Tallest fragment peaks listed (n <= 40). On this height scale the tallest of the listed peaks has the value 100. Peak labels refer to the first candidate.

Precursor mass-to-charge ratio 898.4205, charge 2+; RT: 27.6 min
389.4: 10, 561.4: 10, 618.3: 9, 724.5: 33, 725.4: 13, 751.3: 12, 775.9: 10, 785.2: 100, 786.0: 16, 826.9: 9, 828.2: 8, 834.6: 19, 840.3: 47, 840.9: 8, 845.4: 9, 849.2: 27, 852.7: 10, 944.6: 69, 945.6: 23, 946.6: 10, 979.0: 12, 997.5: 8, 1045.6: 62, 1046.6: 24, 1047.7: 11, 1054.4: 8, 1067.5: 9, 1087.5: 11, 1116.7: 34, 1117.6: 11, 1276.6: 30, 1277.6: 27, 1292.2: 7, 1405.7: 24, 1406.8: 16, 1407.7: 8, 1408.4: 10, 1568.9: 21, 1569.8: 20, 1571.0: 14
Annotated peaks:
- y4, 389.4
- y6, 561.4
- y7, 724.5
- y7 iso1, 725.4
- b6, 751.3
- y14-H2O^2, 775.9
- y14^2, 785.2
- y15^2, 849.2
- y9, 944.6
- y9 iso1, 945.6
- y10, 1045.6
- y10 iso1, 1046.6
- b9-H2O, 1054.4
- y11, 1116.7
- y11 iso1, 1117.6
- y12, 1276.6
- y12 iso1, 1277.6
- y13, 1405.7
- y13 iso1, 1406.8
- b12, 1407.7
- y14, 1568.9
- y14 iso1, 1569.8
Peptide call: VQYEC(+57.02)ATGYYTAGGKK, 0.99
Elemental formula: C79H118N20O26S | Calculated mass: 1794.8247 Da | Explained intensity: 72% | Bonds covered: 10 of 15 | Organism: Homo sapiens | Observed mass: 1794.826 Da

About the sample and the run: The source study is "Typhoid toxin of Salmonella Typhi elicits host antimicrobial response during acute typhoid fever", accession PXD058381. Source organism: Homo sapiens. Plasma proteomics of human participants challenged with wild-type toxigenic or toxin-negative Salmonella Typhi, compared with uninfected baseline samples. The study asks which host proteins are released in response to typhoid toxin during bacteraemia. Recorded for this sample: material: blood plasma, immunodepleted of 14 abundant proteins. The digestion used trypsin. MS instrument: LTQ Orbitrap Elite | fragmentation: CID. Expect fragment mass errors of up to 0.5 m/z.